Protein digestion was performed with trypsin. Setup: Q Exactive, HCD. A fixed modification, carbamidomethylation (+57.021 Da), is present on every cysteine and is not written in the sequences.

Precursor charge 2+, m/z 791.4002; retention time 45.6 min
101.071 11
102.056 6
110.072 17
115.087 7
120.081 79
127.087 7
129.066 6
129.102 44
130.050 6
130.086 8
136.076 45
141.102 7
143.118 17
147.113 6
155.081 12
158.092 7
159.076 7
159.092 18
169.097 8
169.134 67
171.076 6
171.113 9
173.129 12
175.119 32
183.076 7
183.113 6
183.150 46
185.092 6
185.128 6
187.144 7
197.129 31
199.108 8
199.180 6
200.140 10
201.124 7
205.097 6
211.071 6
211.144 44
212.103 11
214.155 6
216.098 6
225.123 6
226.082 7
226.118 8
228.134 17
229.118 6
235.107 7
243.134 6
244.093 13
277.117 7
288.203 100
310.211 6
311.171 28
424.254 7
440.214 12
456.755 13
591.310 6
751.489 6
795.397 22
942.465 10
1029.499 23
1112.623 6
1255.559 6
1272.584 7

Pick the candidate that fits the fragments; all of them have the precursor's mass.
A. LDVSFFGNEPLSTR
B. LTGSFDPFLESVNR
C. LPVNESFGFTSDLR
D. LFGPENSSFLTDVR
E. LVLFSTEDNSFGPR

Answer: C, LPVNESFGFTSDLR.

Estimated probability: 99%
Fragment ions: 175.119 y1; 288.203 y2; 591.310 y5; 795.397 y7; 942.465 y8; 1029.499 y9; 1272.584 y11; 211.144 b2; 310.211 b3; 424.254 b4; 158.092 y1-NH3; 1255.559 y11-NH3; 183.150 a2; 311.171 int. PVN; 440.214 int. PVNE; 102.056 E immonium; 120.081 F immonium